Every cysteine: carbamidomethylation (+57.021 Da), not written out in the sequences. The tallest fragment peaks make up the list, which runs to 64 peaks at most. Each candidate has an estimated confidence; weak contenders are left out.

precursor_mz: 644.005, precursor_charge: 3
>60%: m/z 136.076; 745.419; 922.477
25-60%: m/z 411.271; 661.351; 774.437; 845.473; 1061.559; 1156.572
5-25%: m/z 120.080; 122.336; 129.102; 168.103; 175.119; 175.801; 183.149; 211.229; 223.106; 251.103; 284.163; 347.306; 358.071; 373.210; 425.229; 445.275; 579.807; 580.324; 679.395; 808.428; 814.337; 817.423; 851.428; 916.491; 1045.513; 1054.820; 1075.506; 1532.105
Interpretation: (+27.99)-LLRPGNENYAITDAVQK
Confidence: 80%
Precursor neutral mass: 1928.993 Da
Fragment annotation:
| m/z | ion |
|---|---|
| 129.102 | y1-18 |
| 136.076 | imm Y |
| 411.271 | b3 |
| 425.229 | RPGN internal |
| 445.275 | y4 |
| 661.351 | y6 |
| 679.395 | b6 |
| 774.437 | y7 |
| 808.428 | b7 |
| 845.473 | y8 |
| 922.477 | b8 |
| 1156.572 | b10 |

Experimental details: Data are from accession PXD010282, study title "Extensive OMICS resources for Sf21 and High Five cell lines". Organisms in this study: Spodoptera frugiperda and Trichoplusia ni. Recorded for this sample: strain: High Five; material: cells; extract: tryptic peptides, high pH reversed-phase prefractionated; method: MaxQuant Andromeda peak list, HCD FTMS. Digest: trypsin. Charge deconvolution was applied to those fragments whose charge was readable.